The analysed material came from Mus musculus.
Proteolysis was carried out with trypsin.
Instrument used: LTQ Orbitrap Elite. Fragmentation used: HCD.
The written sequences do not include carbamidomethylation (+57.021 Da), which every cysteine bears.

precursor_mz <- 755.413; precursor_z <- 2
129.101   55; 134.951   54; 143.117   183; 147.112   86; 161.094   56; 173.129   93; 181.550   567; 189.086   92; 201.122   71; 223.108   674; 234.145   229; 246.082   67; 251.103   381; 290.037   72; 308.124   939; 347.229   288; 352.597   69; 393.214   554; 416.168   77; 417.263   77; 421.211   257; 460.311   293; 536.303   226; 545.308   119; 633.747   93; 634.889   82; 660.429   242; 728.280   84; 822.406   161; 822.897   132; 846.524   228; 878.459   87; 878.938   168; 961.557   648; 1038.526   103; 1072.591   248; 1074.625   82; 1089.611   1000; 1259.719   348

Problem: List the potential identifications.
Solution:
  SYGIQDSVTVILSK (0.99)

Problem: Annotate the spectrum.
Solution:
* 129.101 = y1-H2O
* 147.112 = y1
* 173.129 = VT-CO internal
* 201.122 = VT internal
* 223.108 = a2
* 234.145 = y2
* 251.103 = b2
* 308.124 = b3
* 347.229 = y3
* 393.214 = a4
* 421.211 = b4
* 460.311 = y4
* 536.303 = y10-H2O++
* 545.308 = y10++
* 660.429 = y6
* 846.524 = y8
* 961.557 = y9
* 1072.591 = y10-NH3
* 1089.611 = y10
* 1259.719 = y12

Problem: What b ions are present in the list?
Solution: b2, b3 and b4.